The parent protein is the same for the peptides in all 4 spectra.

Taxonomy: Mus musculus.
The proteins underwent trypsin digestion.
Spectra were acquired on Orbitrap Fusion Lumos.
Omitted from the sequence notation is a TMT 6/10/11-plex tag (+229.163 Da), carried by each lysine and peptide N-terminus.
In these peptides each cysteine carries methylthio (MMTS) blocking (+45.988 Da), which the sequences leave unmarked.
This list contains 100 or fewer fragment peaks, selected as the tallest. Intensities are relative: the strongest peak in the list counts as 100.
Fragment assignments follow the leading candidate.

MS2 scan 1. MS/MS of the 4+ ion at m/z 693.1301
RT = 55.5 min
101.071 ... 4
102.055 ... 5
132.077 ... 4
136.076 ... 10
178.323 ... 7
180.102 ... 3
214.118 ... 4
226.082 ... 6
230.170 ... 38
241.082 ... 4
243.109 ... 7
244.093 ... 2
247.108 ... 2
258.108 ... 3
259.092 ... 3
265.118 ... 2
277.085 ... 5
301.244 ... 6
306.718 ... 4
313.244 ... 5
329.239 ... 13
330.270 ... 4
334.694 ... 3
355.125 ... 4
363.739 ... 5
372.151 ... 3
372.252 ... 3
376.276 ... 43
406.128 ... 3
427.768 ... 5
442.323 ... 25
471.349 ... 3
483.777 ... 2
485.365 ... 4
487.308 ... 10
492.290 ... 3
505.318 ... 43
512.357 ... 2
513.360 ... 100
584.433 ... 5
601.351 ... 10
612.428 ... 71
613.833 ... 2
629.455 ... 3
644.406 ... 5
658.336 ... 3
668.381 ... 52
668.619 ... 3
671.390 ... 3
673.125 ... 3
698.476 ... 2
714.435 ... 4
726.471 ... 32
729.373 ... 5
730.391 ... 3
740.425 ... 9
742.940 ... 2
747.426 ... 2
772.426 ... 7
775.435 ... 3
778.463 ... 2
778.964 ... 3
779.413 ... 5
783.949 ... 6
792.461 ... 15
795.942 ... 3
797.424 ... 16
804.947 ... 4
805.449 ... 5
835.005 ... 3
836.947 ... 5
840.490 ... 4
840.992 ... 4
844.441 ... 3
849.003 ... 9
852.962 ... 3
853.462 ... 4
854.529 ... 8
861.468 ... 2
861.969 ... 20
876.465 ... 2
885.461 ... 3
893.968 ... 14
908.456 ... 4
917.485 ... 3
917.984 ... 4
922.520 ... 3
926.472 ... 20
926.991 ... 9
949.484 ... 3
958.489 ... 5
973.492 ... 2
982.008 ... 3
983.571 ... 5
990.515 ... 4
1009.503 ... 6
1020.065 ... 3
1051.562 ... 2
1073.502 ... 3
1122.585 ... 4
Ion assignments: 101.071 [imm Q] | 102.055 [imm E] | 136.076 [imm Y] | 214.118 [internal VN] | 226.082 [internal EN-H2O] | 230.170 [cleaved tag] | 241.082 [internal EE-H2O] | 243.109 [internal NQ] | 244.093 [internal EN] | 258.108 [internal QE] | 259.092 [internal EE] | 277.085 [internal M[+15.9949]E] | 301.244 [a1] | 329.239 [b1] | 334.694 [y3^2+] | 372.151 [internal NQE] | 376.276 [y1] | 406.128 [internal M[+15.9949]EE] | 442.323 [b2] | 471.349 [internal KL] | 485.365 [a3] | 487.308 [y2-H2O] | 505.318 [y2] | 513.360 [b3] | 584.433 [a4] | 601.351 [internal NEK] | 612.428 [b4] | 668.381 [y3] | 698.476 [a5] | 714.435 [internal NEKL] | 726.471 [b5] | 730.391 [internal ENEK] | 740.425 [y8-CH4SO^2+] | 747.426 [internal EKLM[+15.9949]] | 772.426 [y8^2+] | 779.413 [y4-H2O] | 783.949 [b10-NH3^2+] | 792.461 [b10^2+] | 797.424 [y4] | 804.947 [y9-CH4SO^2+] | 805.449 [y9-CH4SO^2+ isotope] | 836.947 [y9^2+] | 840.490 [b11-NH3^2+] | 840.992 [b11-NH3^2+ isotope] | 849.003 [b11^2+] | 854.529 [b6] | 861.969 [y10-CH4SO^2+] | 885.461 [y10-NH3^2+] | 893.968 [y10^2+] | 908.456 [y5-H2O] | 922.520 [b12^2+] | 926.472 [y5] | 949.484 [y11-H2O^2+] | 958.489 [y11^2+] | 983.571 [b7] | 1009.503 [y6-CH4SO] | 1051.562 [b14^2+] | 1073.502 [y6] | 1122.585 [y7-CH4SO]
Putative peptide: VLAVNQENEKLM[+15.9949]EEYEK, secure, 99%

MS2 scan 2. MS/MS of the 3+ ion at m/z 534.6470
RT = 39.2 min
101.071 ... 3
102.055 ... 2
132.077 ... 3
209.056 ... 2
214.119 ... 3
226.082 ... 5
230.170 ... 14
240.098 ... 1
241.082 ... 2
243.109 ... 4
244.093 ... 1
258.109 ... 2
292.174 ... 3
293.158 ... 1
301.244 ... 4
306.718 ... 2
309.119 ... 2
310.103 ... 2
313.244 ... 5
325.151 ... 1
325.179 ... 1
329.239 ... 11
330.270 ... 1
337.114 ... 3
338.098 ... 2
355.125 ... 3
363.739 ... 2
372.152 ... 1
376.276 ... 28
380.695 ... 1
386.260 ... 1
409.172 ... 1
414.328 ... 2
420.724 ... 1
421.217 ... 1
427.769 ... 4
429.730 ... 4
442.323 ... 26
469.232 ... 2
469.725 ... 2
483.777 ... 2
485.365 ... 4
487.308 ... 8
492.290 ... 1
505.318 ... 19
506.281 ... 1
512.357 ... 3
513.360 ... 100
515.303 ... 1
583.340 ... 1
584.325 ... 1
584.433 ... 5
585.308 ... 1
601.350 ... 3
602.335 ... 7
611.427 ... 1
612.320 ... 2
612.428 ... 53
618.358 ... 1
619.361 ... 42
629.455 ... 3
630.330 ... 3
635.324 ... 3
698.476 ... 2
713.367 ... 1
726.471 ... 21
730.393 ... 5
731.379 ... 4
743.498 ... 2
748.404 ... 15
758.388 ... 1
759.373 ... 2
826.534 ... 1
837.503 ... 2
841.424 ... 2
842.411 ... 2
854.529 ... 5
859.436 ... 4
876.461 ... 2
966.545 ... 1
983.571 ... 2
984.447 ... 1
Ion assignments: 101.071 [imm Q] | 102.055 [imm E] | 214.119 [internal VN] | 226.082 [internal EN-H2O] | 230.170 [cleaved tag] | 240.098 [internal QE-H2O] | 243.109 [internal NQ] | 244.093 [internal EN] | 258.109 [internal QE] | 301.244 [a1] | 329.239 [b1] | 372.152 [internal NQE] | 376.276 [y1] | 414.328 [a2] | 429.730 [y5-H2O^2+] | 442.323 [b2] | 485.365 [a3] | 487.308 [y2-H2O] | 505.318 [y2] | 513.360 [b3] | 584.433 [a4] | 601.350 [y3-H2O] | 602.335 [y3-NH3] | 612.428 [b4] | 619.361 [y3] | 698.476 [a5] | 726.471 [b5] | 730.393 [y4-H2O] | 731.379 [y4-NH3] | 748.404 [y4] | 826.534 [a6] | 837.503 [b6-NH3] | 854.529 [b6] | 859.436 [y5-NH3] | 876.461 [y5] | 966.545 [b7-NH3] | 983.571 [b7]
Putative peptide: VLAVNQENEK, secure, 99%

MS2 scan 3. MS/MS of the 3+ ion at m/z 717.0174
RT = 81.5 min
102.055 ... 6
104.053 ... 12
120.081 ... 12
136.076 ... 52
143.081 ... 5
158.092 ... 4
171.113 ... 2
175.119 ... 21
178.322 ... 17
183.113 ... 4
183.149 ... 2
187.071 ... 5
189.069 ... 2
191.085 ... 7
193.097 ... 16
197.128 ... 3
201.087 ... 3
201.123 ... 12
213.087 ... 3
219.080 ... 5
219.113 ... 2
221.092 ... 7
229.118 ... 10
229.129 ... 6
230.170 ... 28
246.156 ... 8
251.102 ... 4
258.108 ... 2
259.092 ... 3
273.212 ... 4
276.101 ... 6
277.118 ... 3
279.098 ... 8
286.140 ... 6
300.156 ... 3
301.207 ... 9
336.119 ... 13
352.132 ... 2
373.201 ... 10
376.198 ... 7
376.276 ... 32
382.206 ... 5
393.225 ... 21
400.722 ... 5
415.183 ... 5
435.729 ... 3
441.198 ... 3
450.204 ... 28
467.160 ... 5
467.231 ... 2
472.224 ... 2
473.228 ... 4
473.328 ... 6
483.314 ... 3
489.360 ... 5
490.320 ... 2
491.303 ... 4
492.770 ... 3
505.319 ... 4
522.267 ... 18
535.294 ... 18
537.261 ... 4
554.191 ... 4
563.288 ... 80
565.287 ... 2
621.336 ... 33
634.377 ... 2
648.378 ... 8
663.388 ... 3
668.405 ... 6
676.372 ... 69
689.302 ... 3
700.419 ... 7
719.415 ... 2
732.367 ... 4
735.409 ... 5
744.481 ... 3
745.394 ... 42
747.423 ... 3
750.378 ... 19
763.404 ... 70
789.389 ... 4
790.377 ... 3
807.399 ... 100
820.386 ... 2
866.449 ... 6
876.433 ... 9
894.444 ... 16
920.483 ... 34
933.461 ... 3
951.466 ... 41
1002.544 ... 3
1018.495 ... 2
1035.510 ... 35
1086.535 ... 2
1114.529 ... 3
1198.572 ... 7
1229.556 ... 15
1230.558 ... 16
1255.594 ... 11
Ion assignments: 102.055 [imm E] | 104.053 [imm M] | 120.081 [imm F] | 136.076 [imm Y] | 158.092 [y1-NH3] | 171.113 [internal LG] | 175.119 [y1] | 183.113 [internal IS-H2O] | 187.071 [internal GE] | 189.069 [internal MG] | 191.085 [internal SM-CO] | 193.097 [internal GY-CO] | 201.123 [internal IS] | 219.080 [internal SM] | 219.113 [internal FA] | 221.092 [internal GY] | 229.118 [internal DL] | 229.129 [y2-NH3] | 230.170 [cleaved tag] | 246.156 [y2] | 251.102 [internal YD-CO] | 273.212 [a1] | 276.101 [internal SMG] | 277.118 [internal EF] | 279.098 [internal YD] | 286.140 [internal DLG] | 300.156 [internal LGE] | 301.207 [b1] | 336.119 [internal GYD] | 352.132 [internal MGY] | 376.198 [y3-NH3] | 393.225 [y3] | 415.183 [internal DLGE] | 450.204 [b2] | 467.160 [internal MGYD] | 522.267 [y4] | 535.294 [a3] | 563.288 [b3] | 621.336 [y5] | 648.378 [a4] | 676.372 [b4] | 732.367 [y6-H2O] | 735.409 [a5] | 745.394 [b5-H2O] | 750.378 [y6] | 763.404 [b5] | 789.389 [y7-H2O] | 790.377 [y7-NH3] | 807.399 [y7] | 866.449 [a6] | 876.433 [b6-H2O] | 894.444 [b6] | 920.483 [y8] | 933.461 [b7-H2O] | 951.466 [b7] | 1035.510 [y9] | 1086.535 [a8] | 1114.529 [b8] | 1198.572 [y10] | 1229.556 [b9] | 1230.558 [b9 isotope] | 1255.594 [y11]
Putative peptide: ACLISMGYDLGEVEFAR, secure, 99%

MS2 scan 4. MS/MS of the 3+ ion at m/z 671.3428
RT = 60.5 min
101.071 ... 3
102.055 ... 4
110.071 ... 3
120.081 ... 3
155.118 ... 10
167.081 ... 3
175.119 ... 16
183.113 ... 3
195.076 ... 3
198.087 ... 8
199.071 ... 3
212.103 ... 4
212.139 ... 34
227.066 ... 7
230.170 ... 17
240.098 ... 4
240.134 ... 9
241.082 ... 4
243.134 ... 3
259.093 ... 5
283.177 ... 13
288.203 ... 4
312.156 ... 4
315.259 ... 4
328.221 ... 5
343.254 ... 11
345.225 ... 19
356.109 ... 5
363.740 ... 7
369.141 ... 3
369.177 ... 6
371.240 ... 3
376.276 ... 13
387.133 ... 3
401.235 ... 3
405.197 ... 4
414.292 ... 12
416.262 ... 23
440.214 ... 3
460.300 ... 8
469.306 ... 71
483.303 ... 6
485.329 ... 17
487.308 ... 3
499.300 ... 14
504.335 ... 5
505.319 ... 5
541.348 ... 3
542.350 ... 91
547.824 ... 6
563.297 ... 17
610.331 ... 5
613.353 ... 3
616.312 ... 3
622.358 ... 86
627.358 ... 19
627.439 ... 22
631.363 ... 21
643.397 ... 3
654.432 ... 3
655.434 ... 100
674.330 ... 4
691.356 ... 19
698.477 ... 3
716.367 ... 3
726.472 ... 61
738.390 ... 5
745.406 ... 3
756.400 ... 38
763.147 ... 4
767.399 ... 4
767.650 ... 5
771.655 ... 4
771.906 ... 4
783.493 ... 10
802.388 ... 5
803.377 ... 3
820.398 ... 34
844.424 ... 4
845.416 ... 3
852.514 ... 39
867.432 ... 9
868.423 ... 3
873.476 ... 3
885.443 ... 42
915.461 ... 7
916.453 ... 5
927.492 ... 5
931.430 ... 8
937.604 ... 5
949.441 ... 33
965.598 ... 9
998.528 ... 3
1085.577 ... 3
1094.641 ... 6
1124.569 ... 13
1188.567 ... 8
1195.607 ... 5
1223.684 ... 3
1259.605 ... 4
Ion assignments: 101.071 [imm Q] | 102.055 [imm E] | 175.119 [y1] | 230.170 [cleaved tag] | 241.082 [internal EE-H2O] | 243.134 [internal LE] | 259.093 [internal EE] | 288.203 [y2] | 315.259 [a1] | 343.254 [b1] | 345.225 [y3] | 414.292 [b2] | 416.262 [y4] | 485.329 [b3] | 499.300 [y5-CH4SO] | 542.350 [b4] | 563.297 [y5] | 627.358 [y6-CH4SO] | 627.439 [a5] | 655.434 [b5] | 674.330 [y6-NH3] | 691.356 [y6] | 698.477 [a6] | 726.472 [b6] | 756.400 [y7-CH4SO] | 783.493 [b7] | 802.388 [y7-H2O] | 803.377 [y7-NH3] | 820.398 [y7] | 852.514 [b8-H3PO4] | 885.443 [y8-CH4SO] | 931.430 [y8-H2O] | 949.441 [y8] | 965.598 [b9-H3PO4] | 998.528 [y9-CH4SO] | 1094.641 [b10-H3PO4] | 1188.567 [y11-H3PO4] | 1223.684 [b11-H3PO4] | 1259.605 [y12-H3PO4]
Putative peptide: LAAGLAGS[+79.9663]LEEQM[+15.9949]AGLR, secure, 99%

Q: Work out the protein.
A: Alpha-actinin-3 (Actn3, O88990).

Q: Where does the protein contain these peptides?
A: VLAVNQENEK (278-287), VLAVNQENEKLMEEYEK (278-294), LAAGLAGSLEEQMAGLR (669-685), ACLISMGYDLGEVEFAR (786-802).

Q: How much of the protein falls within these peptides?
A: Covered residues: 51/900 (6%).